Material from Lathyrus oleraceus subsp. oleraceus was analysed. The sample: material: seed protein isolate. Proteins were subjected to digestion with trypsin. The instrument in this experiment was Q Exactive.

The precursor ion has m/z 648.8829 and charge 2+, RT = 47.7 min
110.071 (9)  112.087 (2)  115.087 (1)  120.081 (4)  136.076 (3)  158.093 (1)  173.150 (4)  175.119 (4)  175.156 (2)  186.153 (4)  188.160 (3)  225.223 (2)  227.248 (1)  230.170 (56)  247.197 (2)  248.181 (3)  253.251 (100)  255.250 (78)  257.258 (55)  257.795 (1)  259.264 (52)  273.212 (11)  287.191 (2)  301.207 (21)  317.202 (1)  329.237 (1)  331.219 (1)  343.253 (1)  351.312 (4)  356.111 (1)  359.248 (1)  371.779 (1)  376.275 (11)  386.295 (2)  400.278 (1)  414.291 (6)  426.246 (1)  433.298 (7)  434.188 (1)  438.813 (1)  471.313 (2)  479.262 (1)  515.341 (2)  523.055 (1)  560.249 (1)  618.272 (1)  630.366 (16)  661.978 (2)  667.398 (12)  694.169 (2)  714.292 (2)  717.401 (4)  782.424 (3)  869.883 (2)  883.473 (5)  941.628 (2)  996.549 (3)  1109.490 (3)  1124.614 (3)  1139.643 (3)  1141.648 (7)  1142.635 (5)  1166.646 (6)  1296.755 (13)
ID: (+229.16)-AITDSFGK(+229.16) (0.99)
Modified residues: a TMT 6/10/11-plex tag on the N-terminus and a TMT 6/10/11-plex tag on K8 | Share of listed intensity explained: 31% | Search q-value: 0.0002 | From protein: Translocase of chloroplast 34 (TOC34, Q41009) | Residues: 144-151 | Taxon: Pisum sativum | Neutral mass: 1295.751 Da | Residues whose order the peaks leave open: none
Fragment ions:
m/z 120.08: imm F
m/z 230.17: cleaved tag
m/z 273.21: a1
m/z 301.21: b1
m/z 359.25: y1-NH3
m/z 376.28: y1
m/z 386.30: a2
m/z 414.29: b2
m/z 433.30: y2
m/z 515.34: b3
m/z 630.37: b4
m/z 667.40: y4
m/z 717.40: b5
m/z 782.42: y5
m/z 883.47: y6
m/z 996.55: y7
m/z 1296.76: precursor